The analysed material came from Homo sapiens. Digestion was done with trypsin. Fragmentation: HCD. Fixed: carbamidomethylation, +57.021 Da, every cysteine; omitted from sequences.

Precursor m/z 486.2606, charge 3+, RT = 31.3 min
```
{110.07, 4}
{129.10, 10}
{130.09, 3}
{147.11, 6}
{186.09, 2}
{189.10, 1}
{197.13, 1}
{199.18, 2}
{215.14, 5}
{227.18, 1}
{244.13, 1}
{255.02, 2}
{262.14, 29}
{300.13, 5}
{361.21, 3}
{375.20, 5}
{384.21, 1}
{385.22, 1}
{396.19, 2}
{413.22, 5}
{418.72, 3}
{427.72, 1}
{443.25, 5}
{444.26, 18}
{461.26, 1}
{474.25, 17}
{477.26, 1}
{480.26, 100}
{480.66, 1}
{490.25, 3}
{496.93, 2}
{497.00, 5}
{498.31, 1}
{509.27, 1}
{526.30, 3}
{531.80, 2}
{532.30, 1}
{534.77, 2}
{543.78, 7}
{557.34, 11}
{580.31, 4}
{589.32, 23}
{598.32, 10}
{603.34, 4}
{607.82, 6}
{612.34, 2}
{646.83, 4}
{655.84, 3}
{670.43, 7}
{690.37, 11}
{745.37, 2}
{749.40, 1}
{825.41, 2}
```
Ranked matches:
- ELKGTTHSLLDDK (confidence 0.99)
Modified residues: none
Formula: C62H105N17O23
Calculated mass: 1455.7569 Da
Mass error: +2.1 ppm
Matched intensity: 72%
Backbone bonds with an ion: 8 of 12
Identified fragments: imm H (110.07); y1-H2O (129.10); y1-NH3 (130.09); y1 (147.11); int(LL-CO) (199.18); a2 (215.14); int(LL) (227.18); y2-H2O (244.13); y2 (262.14); b7-H2O++ (375.20); b7++ (384.21); b8-H2O++ (418.72); b8++ (427.72); y12+++ (443.25); precursor-H2O+++ (480.26); y4 (490.25); b10-H2O++ (531.80); b10-NH3++ (532.30); y10-H2O++ (534.77); y10++ (543.78); b11-H2O++ (589.32); b11++ (598.32); y5 (603.34); y11++ (607.82); b6-H2O (612.34); b12-H2O++ (646.83); b12++ (655.84); y6 (690.37); b7-H2O (749.40)